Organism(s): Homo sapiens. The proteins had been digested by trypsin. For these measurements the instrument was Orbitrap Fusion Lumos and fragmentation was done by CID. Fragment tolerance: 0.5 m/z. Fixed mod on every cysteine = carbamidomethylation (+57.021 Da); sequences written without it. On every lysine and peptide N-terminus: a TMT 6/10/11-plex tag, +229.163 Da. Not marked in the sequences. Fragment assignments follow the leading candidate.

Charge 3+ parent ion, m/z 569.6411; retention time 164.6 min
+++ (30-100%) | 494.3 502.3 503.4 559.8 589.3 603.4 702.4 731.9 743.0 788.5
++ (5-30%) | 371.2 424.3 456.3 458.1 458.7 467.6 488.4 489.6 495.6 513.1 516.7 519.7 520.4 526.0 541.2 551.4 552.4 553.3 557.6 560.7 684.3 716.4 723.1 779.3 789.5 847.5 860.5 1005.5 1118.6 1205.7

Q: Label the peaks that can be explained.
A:
502.3,y4
589.3,y5 +S
702.4,y6 +L
860.5,y8 +SA
716.4,b4
847.5,b5 +M
424.3,b5 2+
1005.5,b7 +SA
503.4,b7 2+
1118.6,b8 +L
559.8,b8 2+
1205.7,b9 +S
731.9,b11 2+ +PC
788.5,b12 2+ +L
458.7,b6-H2O 2+
494.3,b7-H2O 2+
723.1,b11-H2O 2+
603.4,b3 or b9 2+

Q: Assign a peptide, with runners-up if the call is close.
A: MELLMSALSPCLL (confidence 99%)

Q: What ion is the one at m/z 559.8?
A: m/z 559.8, ion b8 2+, the first 8 residues (MELLMSAL), charge 2+.